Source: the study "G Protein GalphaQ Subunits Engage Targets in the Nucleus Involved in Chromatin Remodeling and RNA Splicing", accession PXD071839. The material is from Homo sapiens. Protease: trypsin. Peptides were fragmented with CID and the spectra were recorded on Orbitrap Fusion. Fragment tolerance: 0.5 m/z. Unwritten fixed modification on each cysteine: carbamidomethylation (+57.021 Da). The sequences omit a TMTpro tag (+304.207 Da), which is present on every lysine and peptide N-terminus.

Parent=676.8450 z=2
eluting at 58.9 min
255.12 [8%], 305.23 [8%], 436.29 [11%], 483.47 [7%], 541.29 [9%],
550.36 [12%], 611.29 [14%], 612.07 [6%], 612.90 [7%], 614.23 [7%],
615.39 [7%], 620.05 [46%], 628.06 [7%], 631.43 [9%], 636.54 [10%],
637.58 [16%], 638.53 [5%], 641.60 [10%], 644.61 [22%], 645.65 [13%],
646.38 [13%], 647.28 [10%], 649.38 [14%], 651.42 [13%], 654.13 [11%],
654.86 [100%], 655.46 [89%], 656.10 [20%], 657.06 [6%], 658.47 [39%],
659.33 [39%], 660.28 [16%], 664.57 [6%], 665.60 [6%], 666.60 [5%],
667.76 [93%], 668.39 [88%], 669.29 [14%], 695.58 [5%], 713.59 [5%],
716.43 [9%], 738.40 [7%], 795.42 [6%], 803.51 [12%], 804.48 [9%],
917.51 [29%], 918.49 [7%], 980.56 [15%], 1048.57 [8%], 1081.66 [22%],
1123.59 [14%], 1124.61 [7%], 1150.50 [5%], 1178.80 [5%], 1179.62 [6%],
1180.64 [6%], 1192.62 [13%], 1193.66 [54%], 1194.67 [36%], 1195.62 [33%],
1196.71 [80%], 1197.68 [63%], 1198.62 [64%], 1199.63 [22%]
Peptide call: MNSTGGQTPR
Estimated confidence: 99%
Modified residues: only the fixed ones; Chemical formula: C48[13C]7H94N16[15N]2O19S; Mass error: -6.2 ppm; Cleavages seen: 8 of 9; Precursor neutral mass: 1351.675 Da
Interpreted peaks: 716.43 is y7 | 803.51 is y8 | 917.51 is y9 | 436.29 is b1 | 550.36 is b2 | 637.58 is b3 | 738.40 is b4 | 795.42 is b5 | 980.56 is b7 | 1081.66 is b8 | 1178.80 is b9 | 483.47 is y4-H2O | 541.29 is y5-NH3 | 667.76 is precursor-H2O 2+ | 638.53 is b3 M+1 | 918.49 is y9 M+1